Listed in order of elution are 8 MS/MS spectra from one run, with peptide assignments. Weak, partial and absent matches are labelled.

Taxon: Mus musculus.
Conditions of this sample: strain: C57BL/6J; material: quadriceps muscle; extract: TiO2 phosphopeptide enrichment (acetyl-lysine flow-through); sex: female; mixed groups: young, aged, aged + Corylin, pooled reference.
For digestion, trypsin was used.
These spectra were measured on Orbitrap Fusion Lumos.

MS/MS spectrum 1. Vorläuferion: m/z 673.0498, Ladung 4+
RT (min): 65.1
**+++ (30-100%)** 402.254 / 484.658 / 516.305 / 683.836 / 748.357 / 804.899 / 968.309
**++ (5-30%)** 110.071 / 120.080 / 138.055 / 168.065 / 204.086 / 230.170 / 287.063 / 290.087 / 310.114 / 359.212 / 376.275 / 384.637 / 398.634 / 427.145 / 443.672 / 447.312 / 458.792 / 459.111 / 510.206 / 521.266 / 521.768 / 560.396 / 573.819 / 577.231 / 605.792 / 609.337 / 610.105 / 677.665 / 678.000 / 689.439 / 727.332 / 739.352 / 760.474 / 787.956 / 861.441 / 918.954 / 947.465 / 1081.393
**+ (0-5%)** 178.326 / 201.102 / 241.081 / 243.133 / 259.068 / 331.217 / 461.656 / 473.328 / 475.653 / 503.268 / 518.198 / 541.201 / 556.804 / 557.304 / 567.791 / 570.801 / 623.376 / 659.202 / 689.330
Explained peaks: y1+ +K[TMT6plex] at 376.275 | y2+ +A at 447.312 | y3+ +L at 560.396 | y4+ +E at 689.439 | y5+ +A at 760.474 | y6++ +R at 458.792 | y7++ +D at 516.305 | y8++ +D at 573.819 | y9++ +A at 609.337 | y10++ +C[Methylthio] at 683.836 | y11++ +E at 748.357 | y12++ +L at 804.899 | y13++ +L at 861.441 | y14++ +D at 918.954 | y15++ +G at 947.465 | y16+++ +H at 677.665 | y17+++ +C[Methylthio] at 727.332 | b1+ +[TMT6plex]-E at 359.212 | b2+ +C[Trioxidation] at 510.206 | b3+ +C[Methylthio] at 659.202 | b4++ +H at 398.634 | b5++ +G at 427.145 | b6+ +D at 968.309 | b6++ at 484.658 | b7+ +L at 1081.393 | b7++ at 541.201 | y11-H2O++ at 739.352 | b6-H2O++ at 475.653 | a1+ at 331.217 | LE internal at 243.133 | C[Methylthio]H-CO internal at 259.068 | C[Methylthio]H internal at 287.063 | HGD internal at 310.114 | C[Methylthio]HGD internal at 459.111 | imm(H) at 110.071 | whole tag at 230.170 | y16+++ iso1 at 678.000
Interpretation: [TMT6plex]-EC[Trioxidation]C[Methylthio]HGDLLEC[Methylthio]ADDRAELAK[TMT6plex]
Match confidence: 90%
Alternatives: none in contention

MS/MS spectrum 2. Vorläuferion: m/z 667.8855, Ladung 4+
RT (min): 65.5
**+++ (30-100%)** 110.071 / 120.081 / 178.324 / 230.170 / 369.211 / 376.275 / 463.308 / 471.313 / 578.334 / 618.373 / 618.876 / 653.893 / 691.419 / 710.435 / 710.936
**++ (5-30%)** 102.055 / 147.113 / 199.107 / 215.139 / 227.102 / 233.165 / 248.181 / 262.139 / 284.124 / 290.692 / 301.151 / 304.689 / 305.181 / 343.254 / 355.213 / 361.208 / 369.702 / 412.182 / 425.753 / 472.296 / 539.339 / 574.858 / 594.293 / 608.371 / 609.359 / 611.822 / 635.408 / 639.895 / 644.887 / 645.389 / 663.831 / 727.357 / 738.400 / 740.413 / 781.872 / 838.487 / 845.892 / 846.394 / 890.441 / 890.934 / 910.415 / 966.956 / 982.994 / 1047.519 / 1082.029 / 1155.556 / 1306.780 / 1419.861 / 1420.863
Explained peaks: y1+ +K[TMT6plex] at 376.275 | y2+ +S at 463.308 | y3+ +D at 578.334 | y4+ +I at 691.419 | y5+ +F at 838.487 | b5++ at 539.339 | b6++ +A at 574.858 | b7++ +S at 618.373 | b8+ +A at 1306.780 | b8++ at 653.893 | b9+ +I at 1419.861 | b9++ at 710.435 | b8-H2O++ at 644.887 | PEG internal at 284.124 | SAIP internal at 369.211 | PEGQ internal at 412.182 | imm(E) at 102.055 | imm(F) at 120.081 | whole tag at 230.170 | b7++ iso1 at 618.876 | b8-H2O++ iso1 at 645.389 | b9++ iso1 at 710.936
Interpretation: [TMT6plex]-YK[TMT6plex]VLN[Deamidated]ASAIPEGQFIDSK[TMT6plex]
Match confidence: 95%
Alternatives: none in contention

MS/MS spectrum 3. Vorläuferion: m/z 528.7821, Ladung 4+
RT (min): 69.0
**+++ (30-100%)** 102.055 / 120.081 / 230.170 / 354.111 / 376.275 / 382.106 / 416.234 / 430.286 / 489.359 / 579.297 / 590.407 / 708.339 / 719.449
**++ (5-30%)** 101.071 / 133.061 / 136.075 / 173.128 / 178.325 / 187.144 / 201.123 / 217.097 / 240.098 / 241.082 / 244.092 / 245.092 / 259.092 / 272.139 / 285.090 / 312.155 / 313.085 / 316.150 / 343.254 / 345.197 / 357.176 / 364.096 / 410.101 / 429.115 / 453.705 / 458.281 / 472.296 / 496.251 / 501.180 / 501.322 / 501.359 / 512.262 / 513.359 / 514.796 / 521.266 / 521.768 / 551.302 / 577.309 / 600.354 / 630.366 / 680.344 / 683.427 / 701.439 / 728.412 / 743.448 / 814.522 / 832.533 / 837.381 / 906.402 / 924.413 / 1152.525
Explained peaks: y1+ +K[TMT6plex] at 376.275 | y2+ +L at 489.359 | y3+ +T at 590.407 | y4+ +E at 719.449 | y5+ +L at 832.533 | b1+ +[TMT6plex]-N[Deamidated] at 345.197 | b2+ +A at 416.234 | b3+ +Y at 579.297 | b4+ +E at 708.339 | b5+ +E at 837.381 | b6+ +S at 924.413 | b8+ +LD at 1152.525 | y4-H2O+ at 701.439 | y5-H2O+ at 814.522 | b6-H2O+ at 906.402 | a3+ at 551.302 | a4+ at 680.344 | SL-CO internal at 173.128 | SL internal at 201.123 | EE-H2O internal at 241.082 | DQ internal at 244.092 | EE internal at 259.092 | SLD internal at 316.150 | LDQ internal at 357.176 | imm(Q) at 101.071 | imm(E) at 102.055 | imm(Y) at 136.075 | whole tag at 230.170
Interpretation: [TMT6plex]-N[Deamidated]AYEESLDQLETLK[TMT6plex]
Match confidence: 99%
Alternatives: none in contention

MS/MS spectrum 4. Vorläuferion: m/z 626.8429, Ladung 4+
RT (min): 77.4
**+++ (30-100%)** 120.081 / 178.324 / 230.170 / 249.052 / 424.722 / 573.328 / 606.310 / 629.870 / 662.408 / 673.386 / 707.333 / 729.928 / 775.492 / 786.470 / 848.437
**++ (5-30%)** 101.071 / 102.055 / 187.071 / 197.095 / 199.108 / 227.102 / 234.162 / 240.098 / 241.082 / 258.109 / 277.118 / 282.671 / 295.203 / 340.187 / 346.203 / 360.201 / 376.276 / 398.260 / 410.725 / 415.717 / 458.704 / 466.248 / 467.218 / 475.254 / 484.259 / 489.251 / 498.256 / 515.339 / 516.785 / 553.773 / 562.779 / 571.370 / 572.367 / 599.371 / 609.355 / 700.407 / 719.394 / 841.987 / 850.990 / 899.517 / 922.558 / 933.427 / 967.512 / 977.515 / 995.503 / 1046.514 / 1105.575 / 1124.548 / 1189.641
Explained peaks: y3++ +GK[TMT6plex]R at 295.203 | y7++ at 516.785 | y8++ +L at 573.328 | y9++ +L at 629.870 | y10++ +S at 673.386 | y11++ +L at 729.928 | y12++ +L at 786.470 | y13++ +E at 850.990 | y14++ +P at 899.517 | b4+ at 707.333 | b6+ +PE at 933.427 | b7+ +L at 1046.514 | y3-NH3+ at 572.367 | y13-H2O++ at 841.987 | b2-H3PO4+ at 398.260 | b4-H3PO4+ at 609.355 | AEG-H2O internal at 240.098 | AEG internal at 258.109 | PEL internal at 340.187 | imm(Q) at 101.071 | imm(E) at 102.055 | whole tag at 230.170
Interpretation: [TMT6plex]-VS[Phospho]PNPELLSLLQN[Deamidated]AEGK[TMT6plex]R
Match confidence: 30%
Alternatives: [TMT6plex]-VS[Phospho]PNPELLSLLQ[Deamidated]NAEGK[TMT6plex]R (prob. 10%)

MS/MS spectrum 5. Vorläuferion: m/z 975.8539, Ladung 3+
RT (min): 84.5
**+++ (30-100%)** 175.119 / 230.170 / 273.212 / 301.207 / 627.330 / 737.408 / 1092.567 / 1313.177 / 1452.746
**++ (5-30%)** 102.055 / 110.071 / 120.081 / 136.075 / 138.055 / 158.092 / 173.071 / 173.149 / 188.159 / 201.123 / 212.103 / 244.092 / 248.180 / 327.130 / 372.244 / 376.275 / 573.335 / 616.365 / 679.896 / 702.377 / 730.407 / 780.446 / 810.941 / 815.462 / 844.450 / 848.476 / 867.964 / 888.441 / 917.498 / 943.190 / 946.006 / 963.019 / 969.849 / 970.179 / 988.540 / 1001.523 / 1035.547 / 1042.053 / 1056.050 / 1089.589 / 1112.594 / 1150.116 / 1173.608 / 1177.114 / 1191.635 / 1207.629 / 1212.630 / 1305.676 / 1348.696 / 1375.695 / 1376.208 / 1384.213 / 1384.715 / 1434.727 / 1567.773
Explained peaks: y1+ +R at 175.119 | y5+ at 573.335 | y6+ +Q[Deamidated] at 702.377 | y7+ +I at 815.462 | y9+ +GY at 1035.547 | y10+ +G at 1092.567 | y11+ +V at 1191.635 | y12+ +N at 1305.676 | y13+ +F at 1452.746 | y14+ +D at 1567.773 | y15++ +K[TMT6plex] at 963.019 | y18++ +FNL at 1150.116 | y19++ +D at 1207.629 | y21++ +PN at 1313.177 | b1+ +[TMT6plex]-A at 301.207 | b4+ +PND at 627.330 | b6+ +FN at 888.441 | b7+ +L at 1001.523 | b8++ +K[TMT6plex] at 679.896 | b9++ +D at 737.408 | b10++ +F at 810.941 | b11++ +N at 867.964 | b12++ +V at 917.498 | b13++ +G at 946.006 | b15++ +GY at 1056.050 | b16++ +I at 1112.594 | b17++ +Q[Deamidated] at 1177.114 | b18++ +A at 1212.630 | y1-NH3+ at 158.092 | y13-H2O+ at 1434.727 | a1+ at 273.212 | precursor-H2O+++ at 969.849 | precursor-NH3+++ at 970.179 | PN internal at 212.103 | PND internal at 327.130 | imm(F) at 120.081 | imm(Y) at 136.075 | whole tag at 230.170
Interpretation: [TMT6plex]-APNDFNLK[TMT6plex]DFNVGGYIQ[Deamidated]AVLDR
Match confidence: 99%
Alternatives: none in contention

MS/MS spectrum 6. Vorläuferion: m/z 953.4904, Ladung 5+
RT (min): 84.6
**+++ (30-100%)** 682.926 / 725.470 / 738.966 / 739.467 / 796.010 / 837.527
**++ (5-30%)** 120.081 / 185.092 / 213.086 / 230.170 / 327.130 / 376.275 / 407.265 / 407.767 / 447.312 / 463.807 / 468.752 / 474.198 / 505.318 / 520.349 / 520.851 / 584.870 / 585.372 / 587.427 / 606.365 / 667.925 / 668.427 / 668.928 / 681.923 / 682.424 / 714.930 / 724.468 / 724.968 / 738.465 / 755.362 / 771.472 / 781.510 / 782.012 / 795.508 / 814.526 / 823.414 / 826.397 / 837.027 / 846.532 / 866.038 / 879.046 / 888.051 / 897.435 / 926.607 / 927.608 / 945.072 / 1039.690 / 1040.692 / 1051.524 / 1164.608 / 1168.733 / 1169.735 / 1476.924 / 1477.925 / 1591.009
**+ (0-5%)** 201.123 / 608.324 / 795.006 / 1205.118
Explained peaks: y1+ +K[TMT6plex] at 376.275 | y2+ +E at 505.318 | y3+ +T at 606.365 | y4+ +C[Methylthio] at 755.362 | y5+ +A at 826.397 | y6+ +A at 897.435 | b4+ at 608.324 | b6+ +SQ at 823.414 | b8+ +ID at 1051.524 | b9+ +I at 1164.608 | imm(F) at 120.081 | whole tag at 230.170
Interpretation: [TMT6plex]-AYSGSQIDILIDQGK[TMT6plex]DDEFLSNGQLLPDNFIAAC[Methylthio]TEK[TMT6plex] picked at isotope +1
Match confidence: 50%
Alternatives: [TMT6plex]-AYSGSQIDILIDQGK[TMT6plex]DDEFLSN[Deamidated]GQLLPDNFIAAC[Methylthio]TEK[TMT6plex] (prob. 30%); [TMT6plex]-AYSGSQIDILIDQGK[TMT6plex]DDEFLSNGQLLPDN[Deamidated]FIAAC[Methylthio]TEK[TMT6plex] (prob. 5%)

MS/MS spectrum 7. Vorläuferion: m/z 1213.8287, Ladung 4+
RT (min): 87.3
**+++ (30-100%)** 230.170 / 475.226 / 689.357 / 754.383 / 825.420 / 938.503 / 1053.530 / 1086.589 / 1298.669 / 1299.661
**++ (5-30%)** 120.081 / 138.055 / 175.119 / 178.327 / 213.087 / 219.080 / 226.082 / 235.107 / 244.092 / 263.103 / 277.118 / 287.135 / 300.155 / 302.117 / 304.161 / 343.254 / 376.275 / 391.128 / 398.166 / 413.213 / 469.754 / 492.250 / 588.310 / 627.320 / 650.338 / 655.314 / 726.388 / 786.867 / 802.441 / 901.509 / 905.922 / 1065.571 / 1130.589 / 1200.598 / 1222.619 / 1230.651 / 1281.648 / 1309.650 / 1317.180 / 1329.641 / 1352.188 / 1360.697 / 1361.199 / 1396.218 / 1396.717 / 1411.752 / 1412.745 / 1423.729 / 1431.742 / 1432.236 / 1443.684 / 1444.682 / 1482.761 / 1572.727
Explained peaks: y1+ +R at 175.119 | y2+ +E at 304.161 | y4+ +GN at 475.226 | y5+ +I at 588.310 | y6+ +T at 689.357 | y7+ +I at 802.441 | y8+ +V at 901.509 | y10+ +GQ at 1086.589 | y12+ +PD at 1298.669 | y13+ +L at 1411.752 | b1+ +[TMT6plex]-L at 343.254 | b2+ +C[Methylthio] at 492.250 | b3+ +Y at 655.314 | b4+ +V at 754.383 | b5+ +A at 825.420 | b6+ +L at 938.503 | b7+ +D at 1053.530 | b8+ +F at 1200.598 | b9+ +E at 1329.641 | b10+ +N at 1443.684 | b11+ +E at 1572.727 | y2-NH3+ at 287.135 | y12-NH3+ at 1281.648 | y17-H3PO4++ at 1065.571 | y22-H3PO4++ at 1317.180 | y23-H3PO4++ at 1360.697 | y24-H3PO4++ at 1396.218 | y25-H3PO4++ at 1431.742 | a3+ at 627.320 | a4+ at 726.388 | PD internal at 213.087 | M[Oxidation]A internal at 219.080 | EN-H2O internal at 226.082 | DF-CO internal at 235.107 | EN internal at 244.092 | DF internal at 263.103 | FE internal at 277.118 | ALD internal at 300.155 | NEM[Oxidation] internal at 391.128 | PDGQ internal at 398.166 | imm(F) at 120.081 | whole tag at 230.170 | y12+ iso1 at 1299.661 | y23-H3PO4++ iso1 at 1361.199 | y24-H3PO4++ iso1 at 1396.717 | y13+ iso1 at 1412.745 | y25-H3PO4++ iso1 at 1432.236 | b10+ iso1 at 1444.682
Interpretation: [TMT6plex]-LC[Methylthio]YVALDFENEM[Oxidation]ATAASSSSLEK[TMT6plex]S[Phospho]YELPDGQVITIGNER picked at isotope +1
Match confidence: 50%
Alternatives: [TMT6plex]-LC[Methylthio]YVALDFENEM[Oxidation]ATAASSS[Phospho]SLEK[TMT6plex]SYELPDGQVITIGNER picked at isotope +1 (prob. 15%); [TMT6plex]-LC[Methylthio]YVALDFENEM[Oxidation]ATAASS[Phospho]SSLEK[TMT6plex]SYELPDGQVITIGNER picked at isotope +1 (prob. 15%); [TMT6plex]-LC[Methylthio]YVALDFENEM[Oxidation]ATAASSSS[Phospho]LEK[TMT6plex]SYELPDGQVITIGNER picked at isotope +1 (prob. 10%)

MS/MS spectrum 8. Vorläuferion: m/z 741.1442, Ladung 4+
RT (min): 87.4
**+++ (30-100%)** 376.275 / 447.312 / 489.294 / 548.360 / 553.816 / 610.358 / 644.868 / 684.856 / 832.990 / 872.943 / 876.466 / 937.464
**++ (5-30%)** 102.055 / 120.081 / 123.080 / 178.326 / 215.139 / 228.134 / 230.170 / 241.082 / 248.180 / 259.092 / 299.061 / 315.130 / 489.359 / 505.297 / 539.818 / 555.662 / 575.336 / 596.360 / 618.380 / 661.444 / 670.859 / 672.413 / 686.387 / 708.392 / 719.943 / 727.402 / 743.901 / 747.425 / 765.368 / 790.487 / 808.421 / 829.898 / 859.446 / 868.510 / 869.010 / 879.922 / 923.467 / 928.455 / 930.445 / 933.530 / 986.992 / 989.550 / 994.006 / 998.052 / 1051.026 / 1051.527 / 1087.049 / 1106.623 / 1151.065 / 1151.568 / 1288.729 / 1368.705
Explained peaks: y1+ +K[TMT6plex] at 376.275 | y2+ +A at 447.312 | y3+ +T at 548.360 | y4+ +L at 661.444 | y5+ +E at 790.487 | b3+ +[TMT6plex]-IK[Lactyl]E at 672.413 | b9++ at 686.387 | b10++ +D at 743.901 | b11++ +E at 808.421 | b12++ +E at 872.943 | b13++ +E at 937.464 | b14++ +I at 994.006 | b15++ +N at 1051.026 | b17++ +AE at 1151.065 | b13-H2O++ at 928.455 | NAE internal at 315.130 | imm(E) at 102.055 | whole tag at 230.170 | b15++ iso1 at 1051.527 | b17++ iso1 at 1151.568
Interpretation: [TMT6plex]-IK[Lactyl]ELTERAEDEEEINAELTAK[TMT6plex]
Match confidence: 60%
Alternatives: none in contention